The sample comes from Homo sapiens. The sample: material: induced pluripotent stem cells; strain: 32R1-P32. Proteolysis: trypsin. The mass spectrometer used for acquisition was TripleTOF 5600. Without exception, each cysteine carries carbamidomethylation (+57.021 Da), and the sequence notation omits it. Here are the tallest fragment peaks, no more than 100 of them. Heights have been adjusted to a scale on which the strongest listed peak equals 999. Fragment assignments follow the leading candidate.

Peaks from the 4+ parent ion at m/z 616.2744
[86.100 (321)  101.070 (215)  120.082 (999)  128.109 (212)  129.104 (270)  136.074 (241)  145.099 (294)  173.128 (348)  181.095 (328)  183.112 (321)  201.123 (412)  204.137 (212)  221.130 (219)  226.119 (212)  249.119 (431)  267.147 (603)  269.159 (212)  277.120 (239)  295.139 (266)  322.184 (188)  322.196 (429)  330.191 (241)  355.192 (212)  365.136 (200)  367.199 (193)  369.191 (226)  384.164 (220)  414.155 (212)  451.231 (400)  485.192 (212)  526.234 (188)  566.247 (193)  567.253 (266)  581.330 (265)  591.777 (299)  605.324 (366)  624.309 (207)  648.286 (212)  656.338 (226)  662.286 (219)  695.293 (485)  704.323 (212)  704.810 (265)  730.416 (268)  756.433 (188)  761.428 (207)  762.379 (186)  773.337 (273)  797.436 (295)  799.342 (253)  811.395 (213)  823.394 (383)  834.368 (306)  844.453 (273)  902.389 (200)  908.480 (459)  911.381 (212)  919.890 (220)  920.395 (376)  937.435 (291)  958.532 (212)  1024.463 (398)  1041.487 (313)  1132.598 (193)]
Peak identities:
120.082	immonium F
695.293	y5
201.123	b2
451.231	y3
1024.463	y8
823.394	y6
920.395	y7-17
173.128	a2
183.112	b2-18
591.777	y10^2+
937.435	y7
704.810	y12-17^2+
799.342	y14^2+
919.890	y17^2+
226.119	y3^2+
704.323	y12-18^2+
911.381	y17-17^2+
624.309	b5
566.247	y4
322.184	y2
Best hit: VTFFEPGSGDENGTSNKEDEFR
Match probability: 99%
Could also be: none close
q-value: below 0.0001; Order not shown by the fragments: V1-T2, F3-E5, P6-S8, G9-N12, G13-T14, F21-R22